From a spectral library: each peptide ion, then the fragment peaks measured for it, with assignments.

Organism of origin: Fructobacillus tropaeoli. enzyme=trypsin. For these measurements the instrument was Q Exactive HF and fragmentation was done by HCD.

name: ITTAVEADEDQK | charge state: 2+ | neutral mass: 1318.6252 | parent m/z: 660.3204
[69.070, 5],[72.081, 11] = immonium V,[74.060, 9] = immonium T,[84.045, 5] = immonium E-H2O,[84.081, 5] = immonium K-NH3,[86.097, 100] = immonium L/I,
[101.071, 6] = immonium Q,[125.107, 2],[129.102, 8] = y1-H2O,[130.086, 3] = y1-NH3,[142.123, 14],[143.117, 3] = int. AV-CO,
[145.097, 11] = int. TA-CO,[147.112, 6] = y1,[155.081, 3] = int. TA-H2O,[169.133, 3],[171.113, 3] = int. AV,[173.092, 16] = int. TA,
[175.107, 3] = int. TT-CO,[185.091, 7] = int. TT-H2O,[187.144, 37] = a2,[197.128, 19] = b2-H2O,[203.101, 3] = int. TT,[211.106, 3] = int. VE-H2O,
[213.386, 2],[213.403, 4],[213.421, 7],[213.443, 19],[213.473, 3],[215.139, 23] = b2,
[228.134, 5],[229.117, 4] = int. VE,[245.077, 2] = int. DE,[254.148, 5] = int. TAV-H2O,[256.128, 8] = int. TTA-H2O,[257.159, 5] = y2-H2O,
[258.144, 11] = y2-NH3,[272.159, 5] = int. TAV,[274.139, 5] = int. TTA,[275.171, 13] = y2,[280.165, 6],[298.175, 25] = b3-H2O,
[299.174, 3],[300.151, 2],[303.737, 7],[316.189, 3] = b3,[323.207, 3],[341.219, 2],
[345.213, 2],[351.204, 3],[369.211, 10] = b4-H2O,[373.211, 3],[387.222, 5] = b4,[390.195, 7] = y3,
[401.203, 2] = int. TAVE,[413.236, 3],[450.271, 3],[486.290, 2] = b5,[519.239, 7] = y4,[634.264, 5] = y5,
[705.301, 10] = y6,[816.337, 2] = y7-H2O,[834.343, 5] = y7,[1312.715, 2]
Confidence in the match: high

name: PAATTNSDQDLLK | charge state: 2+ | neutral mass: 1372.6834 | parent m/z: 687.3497
[70.066, 100] = immonium P,[72.081, 17],[74.061, 3] = immonium T,[84.045, 9] = immonium Q-NH3,[84.081, 15] = immonium K-NH3,[86.097, 45] = immonium L/I,
[87.056, 6] = immonium N,[88.040, 3] = immonium D,[101.071, 12] = immonium Q,[102.055, 6],[110.071, 6],[115.087, 3] = int. AA-CO,
[120.081, 20],[129.102, 27] = y1-H2O,[130.086, 15] = y1-NH3,[136.075, 5],[141.102, 57] = a2,[141.115, 2],
[143.082, 2] = int. AA,[145.097, 3] = int. AT-CO,[147.113, 29] = y1,[155.082, 4] = int. AT-H2O,[157.133, 10],[169.097, 69] = b2,
[169.133, 5],[173.092, 9] = int. AT,[175.119, 3],[181.060, 4],[183.077, 4],[185.128, 7],
[186.087, 2],[187.072, 5],[197.129, 7],[198.088, 3] = int. TN-H2O,[200.102, 3],[201.086, 10],
[216.098, 6] = int. TN,[216.134, 4],[218.151, 3],[226.082, 6],[227.065, 4],[234.145, 10],
[240.134, 38] = b3,[242.186, 3] = y2-H2O,[244.093, 13] = int. DQ,[245.125, 2],[260.197, 12] = y2,[270.144, 3],
[275.208, 3],[297.120, 3],[303.721, 6],[323.172, 7] = b4-H2O,[341.182, 8] = b4,[346.137, 3],
[373.283, 7] = y3,[374.135, 9],[391.160, 3],[420.208, 6],[445.172, 5] = int. NSDQ,[488.309, 2] = y4,
[491.248, 6],[616.366, 4] = y5,[654.309, 4],[669.403, 3]
Confidence in the match: high